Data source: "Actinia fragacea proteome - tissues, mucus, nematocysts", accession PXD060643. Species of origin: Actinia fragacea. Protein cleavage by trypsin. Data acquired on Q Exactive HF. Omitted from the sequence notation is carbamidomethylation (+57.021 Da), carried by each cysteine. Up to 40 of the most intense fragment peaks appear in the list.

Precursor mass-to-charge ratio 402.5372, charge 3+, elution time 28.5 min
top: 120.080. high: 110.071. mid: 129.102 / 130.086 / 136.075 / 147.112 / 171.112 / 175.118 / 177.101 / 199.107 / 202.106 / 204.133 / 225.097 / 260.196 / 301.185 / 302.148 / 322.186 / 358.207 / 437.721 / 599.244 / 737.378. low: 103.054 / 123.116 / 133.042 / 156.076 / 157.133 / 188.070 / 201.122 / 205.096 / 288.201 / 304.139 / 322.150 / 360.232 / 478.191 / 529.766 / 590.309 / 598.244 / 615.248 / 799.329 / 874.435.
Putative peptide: FPSHFTNDLK [very strong]
Calculated monoisotopic mass: 1204.5877 Da; Mass error: +1.7 ppm; Explained intensity: 58%; From protein: cAMP-dependent protein kinase (LOC116293512, A0A6P8HVZ2); Residues: 257-266; Residues whose order the peaks leave open: P2-S3, T6-D8
Explained peaks: 147.11 is y1, 260.20 is y2, 590.31 is y5, 737.38 is y6, 874.44 is y7, 437.72 is y7++, 529.77 is y9++, 129.10 is y1-H2O, 130.09 is y1-NH3, 225.10 is int SH, 304.14 is int PSH-H2O, 322.15 is int PSH, 478.19 is int FTND, 110.07 is imm. H, 120.08 is imm. F